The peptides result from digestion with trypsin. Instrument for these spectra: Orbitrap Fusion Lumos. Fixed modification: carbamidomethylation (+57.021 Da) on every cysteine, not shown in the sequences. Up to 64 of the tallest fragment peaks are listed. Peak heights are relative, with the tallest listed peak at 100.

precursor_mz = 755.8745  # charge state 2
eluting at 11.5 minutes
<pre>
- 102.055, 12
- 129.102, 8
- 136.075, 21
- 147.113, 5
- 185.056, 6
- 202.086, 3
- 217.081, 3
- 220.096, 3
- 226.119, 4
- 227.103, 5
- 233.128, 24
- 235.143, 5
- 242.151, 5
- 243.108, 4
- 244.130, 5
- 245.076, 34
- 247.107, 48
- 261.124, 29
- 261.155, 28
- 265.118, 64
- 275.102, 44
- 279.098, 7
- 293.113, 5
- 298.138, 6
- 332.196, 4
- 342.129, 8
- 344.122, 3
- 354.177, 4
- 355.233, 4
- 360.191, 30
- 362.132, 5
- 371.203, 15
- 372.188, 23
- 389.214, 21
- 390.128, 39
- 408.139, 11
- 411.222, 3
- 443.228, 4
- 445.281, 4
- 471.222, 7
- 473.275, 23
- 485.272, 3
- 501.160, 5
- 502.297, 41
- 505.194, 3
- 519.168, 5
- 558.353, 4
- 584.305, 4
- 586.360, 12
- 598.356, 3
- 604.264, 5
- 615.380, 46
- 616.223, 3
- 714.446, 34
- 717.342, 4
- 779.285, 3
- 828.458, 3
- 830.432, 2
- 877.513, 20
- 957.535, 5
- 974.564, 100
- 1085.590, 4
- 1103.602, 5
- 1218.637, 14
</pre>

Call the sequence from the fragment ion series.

Precursor: m/z 755.8745; charge: 2+; neutral mass: 1509.734 Da.

y series, C-terminal residue first, counted from water plus a proton (19.018):
y1 147.113: +128.095 = K
y2 261.155: +114.042 = N
y3 389.214: +128.059 = Q
y4 502.297: +113.083 = L/I
y5 615.380: +113.083 = L/I
y6 714.446: +99.066 = V
y7 877.513: +163.067 = Y
y8 974.564: +97.051 = P
y9 1103.602: +129.038 = E
y10 1218.637: +115.035 = D
From the last y ion to the whole peptide (MH+): 292.10 = a gap consistent with E + Y

b series, N-terminal residue first, counted from a proton (1.007):
b2 293.113: +292.106 = a gap consistent with E + Y
b3 408.139: +115.026 = D

So far the sequence reads <292.106>DEPYVLLQNK, with masses in place of the unread parts. L is written for L/I.

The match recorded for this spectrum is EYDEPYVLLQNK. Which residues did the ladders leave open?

EY weighs 292.106, for the gap of 292.106.
Its calculated mass is 1509.735 Da, and the precursor gives 1509.734.

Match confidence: 0.99
Assignments: a1 = 102.055; y1-H2O = 129.102; Imm-Y = 136.075; y1 = 147.113; internal DE-CO = 217.081; internal EP = 227.103; internal PY-CO = 233.128; internal LQ = 242.151; internal QN = 243.108; y2-NH3 = 244.130; internal DE = 245.076; internal PY = 261.124; y2 = 261.155; a2 = 265.118; b2-H2O = 275.102; internal YD = 279.098; b2 = 293.113; internal DEP = 342.129; internal LLQ = 355.233; internal PYV = 360.191; y3-H2O = 371.203; y3-NH3 = 372.188; y3 = 389.214; b3-H2O = 390.128; b3 = 408.139; internal PYVL = 473.275; y4-NH3 = 485.272; y4 = 502.297; internal YDEP = 505.194; b4-H2O = 519.168; internal PYVLL = 586.360; y5-NH3 = 598.356; y5 = 615.380; b5-H2O = 616.223; y6 = 714.446; b6-H2O = 779.285; y7 = 877.513; y8-NH3 = 957.535; y8 = 974.564; y9-H2O = 1085.590; y9 = 1103.602; y10 = 1218.637